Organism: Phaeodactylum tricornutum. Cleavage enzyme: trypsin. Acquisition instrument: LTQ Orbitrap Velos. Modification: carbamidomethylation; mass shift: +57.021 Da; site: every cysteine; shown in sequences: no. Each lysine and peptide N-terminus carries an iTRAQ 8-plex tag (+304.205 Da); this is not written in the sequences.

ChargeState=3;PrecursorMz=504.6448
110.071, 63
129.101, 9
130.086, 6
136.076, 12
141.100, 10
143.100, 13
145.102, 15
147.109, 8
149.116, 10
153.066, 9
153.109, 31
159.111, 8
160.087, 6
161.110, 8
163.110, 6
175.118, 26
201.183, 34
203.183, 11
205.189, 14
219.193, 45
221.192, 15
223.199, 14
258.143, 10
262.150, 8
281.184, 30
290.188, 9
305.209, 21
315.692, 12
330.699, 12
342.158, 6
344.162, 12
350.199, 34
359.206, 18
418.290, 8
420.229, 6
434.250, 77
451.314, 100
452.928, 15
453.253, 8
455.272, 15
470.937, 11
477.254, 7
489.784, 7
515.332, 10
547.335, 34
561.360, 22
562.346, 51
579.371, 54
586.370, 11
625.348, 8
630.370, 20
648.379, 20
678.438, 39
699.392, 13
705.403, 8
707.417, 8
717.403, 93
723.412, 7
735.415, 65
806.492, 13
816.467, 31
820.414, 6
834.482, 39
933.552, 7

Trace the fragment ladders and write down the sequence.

At charge 3+, a precursor m/z of 504.6448 gives a neutral mass of 1510.913 Da.

We read the y series from the C-terminus, starting from water plus a proton (19.018):
y1 451.314: +432.296 = K(+304.21)
y2 579.371: +128.057 = Q
y3 678.438: +99.067 = V
Last y ion to whole peptide (MH+): 833.48 = a stretch of undetermined residues

b ions, from the N-terminus, starting at a proton (1.007):
b1 434.250: +433.243 = E with the terminal +304.21
b2 547.335: +113.085 = L/I
b3 648.379: +101.044 = T
b4 735.415: +87.036 = S
b5 834.482: +99.067 = V
b6 933.552: +99.070 = V
Mass difference, last b ion to MH+ minus H2O: 560.36 = a mass that would fit K(+304.21) + Q

The spectrum is assigned to ELTSVVQK, calculated mass 1510.918 Da. The mass differences alone cannot distinguish L from I.

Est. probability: 99%
Fragment assignments: y1 (451.31), y2 (579.37), y2 2+ (290.19), y3 (678.44), b1 (434.25), b2 (547.34), b3 (648.38), b4 (735.42), b5 (834.48), b6 (933.55), y2-H2O (561.36), y2-NH3 (562.35), b3-H2O (630.37), b4-H2O (717.40), b5-H2O (816.47), a4 (707.42), intact tag (305.21)